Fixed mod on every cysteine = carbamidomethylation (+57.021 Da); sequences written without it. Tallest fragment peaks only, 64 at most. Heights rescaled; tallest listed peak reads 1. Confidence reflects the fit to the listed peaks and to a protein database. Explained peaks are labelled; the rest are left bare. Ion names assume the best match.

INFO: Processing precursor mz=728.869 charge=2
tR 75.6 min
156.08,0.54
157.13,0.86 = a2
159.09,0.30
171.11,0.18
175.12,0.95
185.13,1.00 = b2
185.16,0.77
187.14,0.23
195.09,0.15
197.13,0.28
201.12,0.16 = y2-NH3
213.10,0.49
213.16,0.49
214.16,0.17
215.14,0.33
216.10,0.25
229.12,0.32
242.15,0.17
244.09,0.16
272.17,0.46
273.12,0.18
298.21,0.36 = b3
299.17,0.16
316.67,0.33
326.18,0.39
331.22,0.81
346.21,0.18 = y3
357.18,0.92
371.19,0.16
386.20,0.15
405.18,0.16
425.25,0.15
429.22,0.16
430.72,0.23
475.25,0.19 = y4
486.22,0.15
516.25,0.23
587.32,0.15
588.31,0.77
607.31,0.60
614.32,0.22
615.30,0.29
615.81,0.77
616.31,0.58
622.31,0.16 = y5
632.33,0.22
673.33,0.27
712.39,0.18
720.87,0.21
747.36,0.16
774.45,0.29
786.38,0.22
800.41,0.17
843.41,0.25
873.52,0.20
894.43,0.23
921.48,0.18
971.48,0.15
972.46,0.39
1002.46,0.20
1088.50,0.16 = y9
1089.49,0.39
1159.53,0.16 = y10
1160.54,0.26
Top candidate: ALLASSEYFEQAK - very high, 99%
Chemical formula: C66H101N15O22
Matched intensity: 15%
Protein's organism: Cupriavidus metallidurans
Measured neutral mass: 1455.723 Da

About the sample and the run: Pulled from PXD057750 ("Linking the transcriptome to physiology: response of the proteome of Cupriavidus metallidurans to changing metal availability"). The sample analysed here came from Cupriavidus metallidurans CH34. Sample details: medium: Tris-buffered mineral salt medium with sodium gluconate. Enzymatic digestion was performed using trypsin. Instrument: Orbitrap Exploris 480; fragmentation: HCD.